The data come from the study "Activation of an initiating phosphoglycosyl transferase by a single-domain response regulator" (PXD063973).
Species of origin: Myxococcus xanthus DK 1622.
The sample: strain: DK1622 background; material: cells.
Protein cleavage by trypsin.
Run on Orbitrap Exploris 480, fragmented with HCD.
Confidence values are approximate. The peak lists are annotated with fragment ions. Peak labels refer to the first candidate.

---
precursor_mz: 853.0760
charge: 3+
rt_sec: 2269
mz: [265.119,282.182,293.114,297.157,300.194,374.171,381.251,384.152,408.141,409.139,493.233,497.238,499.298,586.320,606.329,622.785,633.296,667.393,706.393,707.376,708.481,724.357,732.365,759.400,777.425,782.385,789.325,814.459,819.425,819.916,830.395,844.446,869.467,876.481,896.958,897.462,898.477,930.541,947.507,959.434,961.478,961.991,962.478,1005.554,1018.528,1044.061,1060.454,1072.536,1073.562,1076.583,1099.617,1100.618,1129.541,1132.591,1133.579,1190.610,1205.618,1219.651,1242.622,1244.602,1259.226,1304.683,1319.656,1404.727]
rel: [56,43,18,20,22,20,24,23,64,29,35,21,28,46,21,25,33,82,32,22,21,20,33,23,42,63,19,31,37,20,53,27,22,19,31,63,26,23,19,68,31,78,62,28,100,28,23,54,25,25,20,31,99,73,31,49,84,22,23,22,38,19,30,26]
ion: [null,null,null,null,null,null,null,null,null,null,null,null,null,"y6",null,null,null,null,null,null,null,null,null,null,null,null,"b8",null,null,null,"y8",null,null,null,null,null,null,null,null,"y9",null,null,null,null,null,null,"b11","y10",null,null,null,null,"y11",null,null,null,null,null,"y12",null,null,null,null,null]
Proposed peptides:
1. GDVSSDDIAAELAALGIEDEPAEAAK (fairly high)
Modifications: none
Intensity explained: 16%
Bond coverage: 8 of 25
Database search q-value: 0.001
Source protein: FHA domain protein (MXAN_2257, Q1DA45)
Position in protein: 304-329
Order taken from the database: G1-I8, A9-E11, L12-A14, D19-E20, P21-K26